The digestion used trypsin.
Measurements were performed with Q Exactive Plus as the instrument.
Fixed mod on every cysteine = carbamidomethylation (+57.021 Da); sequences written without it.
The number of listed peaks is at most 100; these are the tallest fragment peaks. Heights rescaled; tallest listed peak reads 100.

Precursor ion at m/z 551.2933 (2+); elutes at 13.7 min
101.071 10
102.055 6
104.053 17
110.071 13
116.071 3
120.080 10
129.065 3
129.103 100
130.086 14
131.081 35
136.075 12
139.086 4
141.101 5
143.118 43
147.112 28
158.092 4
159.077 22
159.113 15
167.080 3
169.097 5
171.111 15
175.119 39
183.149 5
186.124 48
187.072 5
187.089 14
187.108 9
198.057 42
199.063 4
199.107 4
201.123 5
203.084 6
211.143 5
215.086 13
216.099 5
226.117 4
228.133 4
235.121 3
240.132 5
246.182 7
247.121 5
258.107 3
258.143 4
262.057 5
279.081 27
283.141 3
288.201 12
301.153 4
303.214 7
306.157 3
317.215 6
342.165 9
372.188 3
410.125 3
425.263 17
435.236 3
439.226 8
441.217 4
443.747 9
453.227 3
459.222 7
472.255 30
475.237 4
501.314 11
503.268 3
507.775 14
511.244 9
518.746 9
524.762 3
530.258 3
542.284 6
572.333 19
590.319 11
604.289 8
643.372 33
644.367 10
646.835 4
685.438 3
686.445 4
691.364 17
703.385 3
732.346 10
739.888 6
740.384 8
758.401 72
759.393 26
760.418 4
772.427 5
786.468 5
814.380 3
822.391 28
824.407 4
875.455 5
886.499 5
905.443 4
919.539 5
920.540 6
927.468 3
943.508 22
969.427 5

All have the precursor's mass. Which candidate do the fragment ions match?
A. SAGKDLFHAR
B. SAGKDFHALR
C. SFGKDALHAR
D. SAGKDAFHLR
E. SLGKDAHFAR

SAGKDAFHLR, candidate D.

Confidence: high, 99%
Peak assignments:
  110.071 imm(H)
  120.080 imm(F)
  131.081 a2
  158.092 y1-NH3
  159.077 b2
  175.119 y1
  216.099 b3
  288.201 y2
  301.153 internal-GKD
  372.188 internal-AGKD
  425.263 y3
  435.236 y7-NH3^2
  441.217 b5-H2O
  443.747 y7^2
  459.222 b5
  472.255 y8^2
  507.775 y9^2
  530.258 b6
  542.284 prec-H2O^2
  572.333 y4
  643.372 y5
  740.384 y6-H2O
  758.401 y6
  814.380 b8
  886.499 y7
  927.468 b9
  943.508 y8